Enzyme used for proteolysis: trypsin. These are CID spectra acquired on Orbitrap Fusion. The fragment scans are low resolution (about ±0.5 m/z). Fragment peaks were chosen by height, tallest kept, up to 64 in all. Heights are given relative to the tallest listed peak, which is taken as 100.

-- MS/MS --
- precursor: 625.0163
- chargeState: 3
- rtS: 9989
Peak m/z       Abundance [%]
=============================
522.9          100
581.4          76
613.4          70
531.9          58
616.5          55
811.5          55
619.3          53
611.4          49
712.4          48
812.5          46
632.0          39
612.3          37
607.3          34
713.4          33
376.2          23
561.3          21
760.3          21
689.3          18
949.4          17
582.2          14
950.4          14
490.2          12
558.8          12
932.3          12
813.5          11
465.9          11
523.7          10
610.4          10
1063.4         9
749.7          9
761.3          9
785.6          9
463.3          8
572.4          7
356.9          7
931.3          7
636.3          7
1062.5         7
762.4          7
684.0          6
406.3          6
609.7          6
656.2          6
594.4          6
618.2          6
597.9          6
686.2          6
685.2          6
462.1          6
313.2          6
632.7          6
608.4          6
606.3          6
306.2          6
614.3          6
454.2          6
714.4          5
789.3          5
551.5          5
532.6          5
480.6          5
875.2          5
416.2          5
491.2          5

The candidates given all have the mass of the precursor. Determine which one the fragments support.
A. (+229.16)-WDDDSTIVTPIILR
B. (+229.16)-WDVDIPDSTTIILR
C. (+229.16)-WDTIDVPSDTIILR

Chosen: A ((+229.16)-WDDDSTIVTPIILR).

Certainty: 99%
Marked peaks: y5 = 611.4, y5^2 = 306.2, y6 = 712.4, y6^2 = 356.9, y7 = 811.5, y7^2 = 406.3, b1 = 416.2, b6 = 949.4, b7 = 1062.5, b7^2 = 531.9, b8^2 = 581.4, b9^2 = 632.0, y5-NH3 = 594.4, b6-H2O = 931.3, b7-H2O^2 = 522.9, a3 = 618.2, precursor-H2O^3 = 619.3